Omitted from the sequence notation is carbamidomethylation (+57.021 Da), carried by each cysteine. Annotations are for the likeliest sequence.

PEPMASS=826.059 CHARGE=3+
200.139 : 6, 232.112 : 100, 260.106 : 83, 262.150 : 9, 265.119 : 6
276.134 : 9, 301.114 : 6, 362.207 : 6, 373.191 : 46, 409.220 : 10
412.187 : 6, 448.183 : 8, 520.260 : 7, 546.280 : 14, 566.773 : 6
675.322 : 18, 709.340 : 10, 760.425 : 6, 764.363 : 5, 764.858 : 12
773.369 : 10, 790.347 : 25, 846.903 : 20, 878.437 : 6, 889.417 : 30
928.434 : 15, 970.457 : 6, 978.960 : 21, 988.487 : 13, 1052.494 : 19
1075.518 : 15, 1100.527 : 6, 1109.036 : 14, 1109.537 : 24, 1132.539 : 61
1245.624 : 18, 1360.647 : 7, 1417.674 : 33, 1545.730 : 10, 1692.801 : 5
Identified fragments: y2 +SR (262.150) | y3 +F (409.220) | y4 +H (546.280) | y5 +E (675.322) | y6 +D (790.347) | y7 +V (889.417) | y8 +V (988.487) | y9 +S (1075.518) | y10 +G (1132.539) | y10²⁺ (566.773) | y11 +I (1245.624) | y12 +D (1360.647) | y13 +G (1417.674) | y13²⁺ (709.340) | y14 +Q (1545.730) | y14²⁺ (773.369) | y15 +F (1692.801) | y15²⁺ (846.903) | y16²⁺ +Y (928.434) | y17²⁺ +T (978.960) | y18²⁺ +F (1052.494) | y19²⁺ +L (1109.036) | b2 +CV (260.106) | b3 +L (373.191) | b4 +F (520.260) | y14-H2O²⁺ (764.363) | y14-NH3²⁺ (764.858) | y19-NH3²⁺ (1100.527) | a2 (232.112) | int. TY (265.119) | int. FQ (276.134) | int. QGD (301.114) | int. LFT (362.207) | int. FTY (412.187) | int. FQGD (448.183) | y19²⁺ M+1 (1109.537)
ID: CVLFTYFQGDIGSVVDEHFSR, confident, 99%
Modified residues: only the fixed ones
Formula: C112H162N28O34S
Share of listed intensity explained: 97%
Bonds covered: 18 of 20
Source protein: Transcription cofactor vestigial-like protein 3 (VGLL3, A8MV65)
Protein's organism: Homo sapiens
Observed mass: 2475.155 Da
Stretches of unproven order: C1-V2, S20-R21

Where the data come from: Species sampled: Homo sapiens. Sample conditions: strain: U2OS; treatment: hydroxyurea; time: 24 h; extract: His10-SUMO-2 conjugate purification (denaturing). Proteins were cut into peptides with trypsin. The spectra were recorded with HCD fragmentation.